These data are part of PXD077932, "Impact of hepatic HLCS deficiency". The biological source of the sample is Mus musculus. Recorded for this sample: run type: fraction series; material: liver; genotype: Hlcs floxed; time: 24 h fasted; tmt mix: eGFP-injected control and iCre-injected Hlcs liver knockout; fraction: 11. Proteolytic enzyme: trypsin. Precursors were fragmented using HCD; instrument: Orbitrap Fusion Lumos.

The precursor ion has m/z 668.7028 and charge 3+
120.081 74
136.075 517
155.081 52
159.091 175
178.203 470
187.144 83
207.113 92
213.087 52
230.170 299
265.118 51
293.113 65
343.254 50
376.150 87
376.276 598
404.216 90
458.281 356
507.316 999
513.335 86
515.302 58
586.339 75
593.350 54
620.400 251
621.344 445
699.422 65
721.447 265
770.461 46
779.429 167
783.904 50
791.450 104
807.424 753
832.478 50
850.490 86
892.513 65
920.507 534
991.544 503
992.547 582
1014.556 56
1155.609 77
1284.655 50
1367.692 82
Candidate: (tmt)-LDYWLAYETIMK(tmt) [99%]
Chemical formula: C90[13C]8H148N16[15N]2O24S; Theoretical neutral mass: 2003.0844 Da; Precursor error: +1.1 ppm; Backbone bonds with an ion: 11 of 11; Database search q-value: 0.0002; Neutral mass: 2003.087 Da
Peak identities: [(136.075, "imm Y"), (159.091, "imm W"), (230.170, "intact tag"), (265.118, "internal YE-CO"), (293.113, "internal YE"), (343.254, "b1"), (376.276, "y1"), (458.281, "b2"), (507.316, "y2"), (593.350, "a3"), (620.400, "y3"), (621.344, "b3"), (721.447, "y4"), (779.429, "a4"), (807.424, "b4"), (832.478, "y5-H2O"), (850.490, "y5"), (892.513, "a5"), (920.507, "b5"), (991.544, "b6"), (992.547, "b6 isotope")]